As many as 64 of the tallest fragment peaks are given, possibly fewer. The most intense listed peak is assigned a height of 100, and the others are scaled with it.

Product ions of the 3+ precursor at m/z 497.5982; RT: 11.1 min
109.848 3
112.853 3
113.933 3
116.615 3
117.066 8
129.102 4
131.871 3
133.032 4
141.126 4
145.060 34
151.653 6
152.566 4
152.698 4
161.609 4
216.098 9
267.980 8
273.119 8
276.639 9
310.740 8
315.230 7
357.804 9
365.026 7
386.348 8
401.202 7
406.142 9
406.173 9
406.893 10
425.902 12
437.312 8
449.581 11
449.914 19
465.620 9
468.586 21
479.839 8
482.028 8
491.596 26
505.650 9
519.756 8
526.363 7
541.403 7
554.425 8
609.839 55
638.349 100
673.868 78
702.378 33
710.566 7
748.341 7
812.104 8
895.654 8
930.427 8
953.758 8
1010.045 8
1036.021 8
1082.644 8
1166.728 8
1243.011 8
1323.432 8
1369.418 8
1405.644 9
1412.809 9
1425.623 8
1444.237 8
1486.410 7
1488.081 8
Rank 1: SGAGPQPRPGRPADK (prob. 90%)
Elemental formula: C62H103N23O20
Precursor error: -1.5 ppm
Observed mass: 1489.773 Da
Matched peaks: [(638.349, "y12++"), (673.868, "y13++"), (609.839, "y11++"), (145.060, "b2"), (702.378, "y14++"), (491.596, "parent-H2O+++"), (468.586, "y14+++"), (425.902, "y12+++"), (449.581, "y13+++"), (216.098, "b3"), (273.119, "b4"), (117.066, "a2"), (129.102, "y1-H2O")]

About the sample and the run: Sample conditions: run type: standard. Precursor fragmentation: HCD. Source: synthetic peptides.